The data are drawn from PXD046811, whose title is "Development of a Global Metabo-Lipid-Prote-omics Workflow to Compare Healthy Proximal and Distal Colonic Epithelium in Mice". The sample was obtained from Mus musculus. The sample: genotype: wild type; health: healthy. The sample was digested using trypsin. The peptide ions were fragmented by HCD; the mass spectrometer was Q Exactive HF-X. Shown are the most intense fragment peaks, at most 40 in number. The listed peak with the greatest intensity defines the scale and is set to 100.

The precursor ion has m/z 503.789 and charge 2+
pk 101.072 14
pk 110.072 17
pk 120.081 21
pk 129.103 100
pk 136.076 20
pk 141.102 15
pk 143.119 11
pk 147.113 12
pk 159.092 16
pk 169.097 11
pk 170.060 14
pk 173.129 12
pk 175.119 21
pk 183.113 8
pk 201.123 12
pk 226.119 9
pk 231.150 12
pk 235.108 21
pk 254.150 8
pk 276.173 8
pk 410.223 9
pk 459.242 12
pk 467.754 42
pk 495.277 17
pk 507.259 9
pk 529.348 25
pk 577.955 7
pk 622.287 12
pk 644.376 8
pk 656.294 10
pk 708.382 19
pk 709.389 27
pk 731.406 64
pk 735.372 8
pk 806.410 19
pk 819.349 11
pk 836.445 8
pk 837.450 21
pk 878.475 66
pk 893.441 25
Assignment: KFSDIQIR 99%
Modified residues: none | Formula: C45H75N13O13 | Calculated monoisotopic mass: 1005.5607 Da | Intensity explained: 31% | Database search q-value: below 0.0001 | Protein: C-1-tetrahydrofolate synthase, cytoplasmic (Mthfd1, Q922D8) | Position in protein: 488-495 | Neutral mass: 1005.563 Da | Residues the ladder does not order: I5-I7
Annotated peaks:
pk 101.072 14 "immonium Q"
pk 110.072 17 "?"
pk 120.081 21 "immonium F"
pk 129.103 100 "?"
pk 136.076 20 "?"
pk 141.102 15 "?"
pk 143.119 11 "?"
pk 147.113 12 "?"
pk 159.092 16 "?"
pk 169.097 11 "?"
pk 170.060 14 "?"
pk 173.129 12 "?"
pk 175.119 21 "y1"
pk 183.113 8 "?"
pk 201.123 12 "?"
pk 226.119 9 "?"
pk 231.150 12 "?"
pk 235.108 21 "?"
pk 254.150 8 "?"
pk 276.173 8 "b2"
pk 410.223 9 "?"
pk 459.242 12 "?"
pk 467.754 42 "?"
pk 495.277 17 "p-NH3^2"
pk 507.259 9 "?"
pk 529.348 25 "y4"
pk 577.955 7 "?"
pk 622.287 12 "?"
pk 644.376 8 "y5"
pk 656.294 10 "?"
pk 708.382 19 "?"
pk 709.389 27 "?"
pk 731.406 64 "y6"
pk 735.372 8 "?"
pk 806.410 19 "?"
pk 819.349 11 "?"
pk 836.445 8 "?"
pk 837.450 21 "?"
pk 878.475 66 "y7"
pk 893.441 25 "?"